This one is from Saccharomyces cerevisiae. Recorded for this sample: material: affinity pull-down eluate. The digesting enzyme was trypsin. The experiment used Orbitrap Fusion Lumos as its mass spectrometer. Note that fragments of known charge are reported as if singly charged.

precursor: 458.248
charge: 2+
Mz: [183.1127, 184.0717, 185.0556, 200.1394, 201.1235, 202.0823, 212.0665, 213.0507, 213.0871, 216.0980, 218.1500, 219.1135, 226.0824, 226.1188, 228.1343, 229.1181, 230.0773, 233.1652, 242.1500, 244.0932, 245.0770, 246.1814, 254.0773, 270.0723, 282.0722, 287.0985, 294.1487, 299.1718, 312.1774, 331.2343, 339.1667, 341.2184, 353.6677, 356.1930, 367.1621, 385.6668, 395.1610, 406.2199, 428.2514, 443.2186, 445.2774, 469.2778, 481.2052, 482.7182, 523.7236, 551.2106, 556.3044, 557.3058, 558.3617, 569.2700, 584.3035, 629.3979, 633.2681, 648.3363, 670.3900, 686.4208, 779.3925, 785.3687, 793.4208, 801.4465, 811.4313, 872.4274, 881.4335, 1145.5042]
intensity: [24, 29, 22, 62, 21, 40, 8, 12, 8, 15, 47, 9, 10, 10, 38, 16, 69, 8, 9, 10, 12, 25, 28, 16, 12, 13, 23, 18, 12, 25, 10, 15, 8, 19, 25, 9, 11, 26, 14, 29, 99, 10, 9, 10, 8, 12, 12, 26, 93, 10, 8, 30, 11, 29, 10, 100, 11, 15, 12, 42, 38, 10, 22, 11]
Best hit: NDGAINLAK (very strong, 99%)
Share of listed intensity explained: 55%; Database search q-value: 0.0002; Protein match: rRNA-processing protein UTP23 (UTP23, Q12339); Residues: 74-82; Organism: Saccharomyces cerevisiae; Measured neutral mass: 914.481 Da; Order not fixed by the main ion series: A8-K9
Peak assignments: 686.4208 (y7) | 445.2774 (y4) | 558.3617 (y5) | 230.0773 (b2) | 200.1394 (y2-18) | 218.1500 (y2) | 801.4465 (y8) | 202.0823 (a2) | 228.1343 (internal IN) | 629.3979 (y6) | 331.2343 (y3) | 201.1235 (y2-17) | 356.1930 (internal GAIN) | 299.1718 (internal AIN) | 270.0723 (b3-17) | 341.2184 (internal INL) | 428.2514 (y4-17) | 287.0985 (b3) | 213.0507 (b2-17) | 244.0932 (internal DGA) | 242.1500 (internal GAI) | 212.0665 (b2-18)